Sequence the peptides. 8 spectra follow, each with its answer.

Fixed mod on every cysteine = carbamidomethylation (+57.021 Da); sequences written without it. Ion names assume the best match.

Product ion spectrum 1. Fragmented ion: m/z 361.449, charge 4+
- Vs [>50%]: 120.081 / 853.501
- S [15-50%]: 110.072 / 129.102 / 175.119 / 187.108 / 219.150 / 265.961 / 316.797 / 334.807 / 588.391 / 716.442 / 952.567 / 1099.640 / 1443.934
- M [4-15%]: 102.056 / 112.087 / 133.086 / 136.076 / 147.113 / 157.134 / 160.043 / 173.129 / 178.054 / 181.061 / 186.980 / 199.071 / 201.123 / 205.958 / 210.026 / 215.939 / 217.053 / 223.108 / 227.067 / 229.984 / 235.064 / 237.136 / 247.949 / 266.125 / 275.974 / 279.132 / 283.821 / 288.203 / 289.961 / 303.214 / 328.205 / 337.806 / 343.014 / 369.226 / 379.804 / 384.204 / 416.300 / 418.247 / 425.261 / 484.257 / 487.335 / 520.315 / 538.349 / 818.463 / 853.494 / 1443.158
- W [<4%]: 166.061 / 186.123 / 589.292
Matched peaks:
a1: 102.056
imm(H): 110.072
imm(R-NH3): 112.087
imm(F): 120.081
y1: 175.119
b2-H2O: 227.067
int(VH): 237.136
int(HQ): 266.125
y2: 303.214
int(FVH): 384.204
y3: 416.300
y7-H2O^2+: 418.247
y4: 487.335
y6: 716.442
y7: 853.501
y8: 952.567
y9: 1099.640
Putative peptide: EDVFVHQTAIKR
Reliability: confident, 99%
Competing matches: none in contention
Calculated mass: 1441.7678 Da; Explained intensity: 45%

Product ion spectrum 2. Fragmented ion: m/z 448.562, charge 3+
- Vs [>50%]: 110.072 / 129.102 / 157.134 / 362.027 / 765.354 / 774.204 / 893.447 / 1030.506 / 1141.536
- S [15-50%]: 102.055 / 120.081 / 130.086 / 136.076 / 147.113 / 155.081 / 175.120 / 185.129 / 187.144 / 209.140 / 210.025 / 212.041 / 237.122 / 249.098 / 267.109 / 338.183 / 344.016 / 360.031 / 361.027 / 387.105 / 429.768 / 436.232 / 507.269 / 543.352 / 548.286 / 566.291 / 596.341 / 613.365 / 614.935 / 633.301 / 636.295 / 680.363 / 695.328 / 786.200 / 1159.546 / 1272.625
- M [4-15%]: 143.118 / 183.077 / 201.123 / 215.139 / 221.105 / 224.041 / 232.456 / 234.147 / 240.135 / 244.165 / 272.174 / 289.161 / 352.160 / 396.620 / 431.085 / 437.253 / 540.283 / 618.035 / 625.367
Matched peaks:
imm(E): 102.055
imm(H): 110.072
imm(F): 120.081
a2: 157.134
y1: 175.120
b2: 185.129
y2: 289.161
y3: 436.232
y4: 507.269
y6: 765.354
y7: 893.447
y8: 1030.506
y9-H2O: 1141.536
y9: 1159.546
y10: 1272.625
Putative peptide: ALEHKEEAFNR
Reliability: confident, 99%
Competing matches: none in contention
Calculated mass: 1342.6630 Da; Explained intensity: 34%

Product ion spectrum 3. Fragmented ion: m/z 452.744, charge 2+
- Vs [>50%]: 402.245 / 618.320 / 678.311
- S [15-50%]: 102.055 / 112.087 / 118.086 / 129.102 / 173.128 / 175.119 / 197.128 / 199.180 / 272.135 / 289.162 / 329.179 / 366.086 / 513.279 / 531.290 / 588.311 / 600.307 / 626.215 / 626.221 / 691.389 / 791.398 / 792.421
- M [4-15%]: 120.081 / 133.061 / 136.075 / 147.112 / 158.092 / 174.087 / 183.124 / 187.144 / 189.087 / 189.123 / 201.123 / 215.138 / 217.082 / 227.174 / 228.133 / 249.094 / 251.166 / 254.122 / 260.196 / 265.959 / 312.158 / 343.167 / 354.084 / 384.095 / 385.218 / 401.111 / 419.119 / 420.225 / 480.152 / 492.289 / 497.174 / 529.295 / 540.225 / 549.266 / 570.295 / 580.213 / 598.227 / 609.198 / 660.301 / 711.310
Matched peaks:
imm(E): 102.055
y1-H2O: 129.102
y1: 147.112
a2: 199.180
b2: 227.174
y2: 260.196
y3: 420.225
y4: 549.266
y5-H2O: 660.301
y5: 678.311
y6: 791.398
Putative peptide: LLEECLK
Reliability: probable, 90%
Competing matches: none in contention
Calculated mass: 903.4736 Da; Explained intensity: 20%

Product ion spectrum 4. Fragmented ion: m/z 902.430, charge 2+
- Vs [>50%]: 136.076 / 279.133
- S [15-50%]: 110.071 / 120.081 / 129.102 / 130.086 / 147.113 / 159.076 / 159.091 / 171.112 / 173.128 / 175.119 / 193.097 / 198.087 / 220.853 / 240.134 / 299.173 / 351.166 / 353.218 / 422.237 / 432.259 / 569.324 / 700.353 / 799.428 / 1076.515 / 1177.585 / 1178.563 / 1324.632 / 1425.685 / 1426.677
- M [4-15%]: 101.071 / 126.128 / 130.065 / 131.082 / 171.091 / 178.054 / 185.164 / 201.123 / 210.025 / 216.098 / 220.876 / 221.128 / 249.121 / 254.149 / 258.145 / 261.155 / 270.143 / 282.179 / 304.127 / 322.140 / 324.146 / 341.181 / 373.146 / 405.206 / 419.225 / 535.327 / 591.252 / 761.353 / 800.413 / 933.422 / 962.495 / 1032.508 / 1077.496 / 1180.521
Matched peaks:
imm(H): 110.071
imm(F): 120.081
y1-H2O: 129.102
y1-NH3: 130.086
a2: 131.082
imm(Y): 136.076
y1: 147.113
b2: 159.076
imm(W): 159.091
b3-H2O: 198.087
b3: 216.098
int(GYT-H2O): 304.127
int(GYT): 322.140
y3: 432.259
y4: 569.324
y5: 700.353
y9: 1177.585
y10: 1324.632
y11: 1425.685
y11 isotope: 1426.677
Putative peptide: ASGYTFNSYIMHWVK
Reliability: confident, 99%
Competing matches: none in contention
Calculated mass: 1802.8450 Da; Explained intensity: 42%

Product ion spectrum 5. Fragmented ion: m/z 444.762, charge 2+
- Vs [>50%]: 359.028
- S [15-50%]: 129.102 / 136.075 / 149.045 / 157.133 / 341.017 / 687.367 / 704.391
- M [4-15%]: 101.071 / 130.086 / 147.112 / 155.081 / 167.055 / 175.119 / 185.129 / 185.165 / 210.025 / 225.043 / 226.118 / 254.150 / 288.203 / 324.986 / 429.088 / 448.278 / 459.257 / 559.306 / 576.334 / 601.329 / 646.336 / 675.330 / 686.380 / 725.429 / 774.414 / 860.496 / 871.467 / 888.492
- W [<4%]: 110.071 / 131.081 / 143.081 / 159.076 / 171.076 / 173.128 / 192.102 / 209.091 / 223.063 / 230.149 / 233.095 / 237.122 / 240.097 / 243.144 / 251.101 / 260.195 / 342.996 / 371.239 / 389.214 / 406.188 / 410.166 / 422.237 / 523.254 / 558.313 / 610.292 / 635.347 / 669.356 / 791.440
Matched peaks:
imm(Q): 101.071
y1-H2O: 129.102
y1-NH3: 130.086
y1: 147.112
y2-H2O: 230.149
y4: 448.278
y5-NH3: 559.306
y5: 576.334
y6-NH3: 646.336
Putative peptide: KPSQVTTK
Reliability: probable, 90%
Competing matches: none in contention
Calculated mass: 887.5076 Da; Explained intensity: 17%

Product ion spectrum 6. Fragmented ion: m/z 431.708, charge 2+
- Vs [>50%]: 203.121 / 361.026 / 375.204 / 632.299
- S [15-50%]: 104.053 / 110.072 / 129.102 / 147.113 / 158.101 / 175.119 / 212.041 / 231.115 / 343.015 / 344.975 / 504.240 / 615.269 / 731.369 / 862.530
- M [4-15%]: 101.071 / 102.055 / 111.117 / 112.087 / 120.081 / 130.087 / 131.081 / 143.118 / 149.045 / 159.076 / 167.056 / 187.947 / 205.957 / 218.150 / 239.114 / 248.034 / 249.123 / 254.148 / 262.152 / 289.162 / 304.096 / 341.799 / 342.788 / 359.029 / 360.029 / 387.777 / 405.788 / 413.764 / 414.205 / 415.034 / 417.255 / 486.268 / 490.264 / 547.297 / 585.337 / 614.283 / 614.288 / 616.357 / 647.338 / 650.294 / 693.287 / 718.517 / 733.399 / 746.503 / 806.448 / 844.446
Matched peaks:
imm(Q): 101.071
imm(E): 102.055
imm(M): 104.053
imm(R-NH3): 112.087
y1: 175.119
a2: 203.121
b2: 231.115
y4: 504.240
y5-H2O: 614.288
y5-NH3: 615.269
y5: 632.299
y6: 731.369
Putative peptide: MVQEAER
Reliability: confident, 99%
Competing matches: none in contention
Calculated mass: 861.4015 Da; Explained intensity: 36%

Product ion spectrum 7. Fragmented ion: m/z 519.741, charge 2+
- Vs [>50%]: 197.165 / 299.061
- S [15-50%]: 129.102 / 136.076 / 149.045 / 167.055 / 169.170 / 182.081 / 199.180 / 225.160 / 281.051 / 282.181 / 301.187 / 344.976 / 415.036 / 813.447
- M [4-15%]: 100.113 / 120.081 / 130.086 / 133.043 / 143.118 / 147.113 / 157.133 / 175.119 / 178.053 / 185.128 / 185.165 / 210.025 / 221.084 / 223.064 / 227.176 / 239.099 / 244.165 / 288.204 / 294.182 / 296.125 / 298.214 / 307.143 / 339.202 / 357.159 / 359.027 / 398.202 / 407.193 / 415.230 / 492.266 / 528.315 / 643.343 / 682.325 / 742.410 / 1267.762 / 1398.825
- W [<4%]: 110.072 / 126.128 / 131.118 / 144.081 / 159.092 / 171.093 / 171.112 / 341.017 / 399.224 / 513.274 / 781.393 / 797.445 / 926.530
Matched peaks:
imm(F): 120.081
y1-H2O: 129.102
y1-NH3: 130.086
a1: 133.043
y1: 147.113
y2: 294.182
b3: 357.159
y5: 682.325
y6: 781.393
Putative peptide: CPVCLDFK
Reliability: probable, 90%
Competing matches: none in contention
Calculated mass: 1037.4674 Da; Explained intensity: 9%

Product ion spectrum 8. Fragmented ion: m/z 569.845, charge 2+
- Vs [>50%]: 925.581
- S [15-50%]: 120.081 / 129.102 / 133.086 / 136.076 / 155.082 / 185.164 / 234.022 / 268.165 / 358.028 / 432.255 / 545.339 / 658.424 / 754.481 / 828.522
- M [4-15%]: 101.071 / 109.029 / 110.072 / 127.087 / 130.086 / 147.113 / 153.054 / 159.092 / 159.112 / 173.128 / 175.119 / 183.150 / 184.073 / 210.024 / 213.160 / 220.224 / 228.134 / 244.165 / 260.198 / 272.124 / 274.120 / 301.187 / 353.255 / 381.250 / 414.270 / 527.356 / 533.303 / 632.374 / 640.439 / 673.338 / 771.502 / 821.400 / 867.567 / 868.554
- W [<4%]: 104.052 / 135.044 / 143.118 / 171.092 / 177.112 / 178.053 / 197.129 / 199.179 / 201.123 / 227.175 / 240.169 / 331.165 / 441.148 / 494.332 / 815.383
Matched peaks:
y1-H2O: 129.102
y1-NH3: 130.086
y1: 147.113
y2: 244.165
b3: 272.124
y3: 301.187
y4: 414.270
y5: 527.356
y6: 640.439
y7: 754.481
y8: 867.567
Putative peptide: GDVINILLGPK
Reliability: probable, 90%
Competing matches: none in contention
Calculated mass: 1137.6758 Da; Explained intensity: 17%

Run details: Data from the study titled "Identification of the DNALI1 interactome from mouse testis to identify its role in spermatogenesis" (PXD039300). The analysed material came from Mus musculus. The proteins underwent trypsin digestion. Charge deconvolution was applied to those fragments whose charge was readable.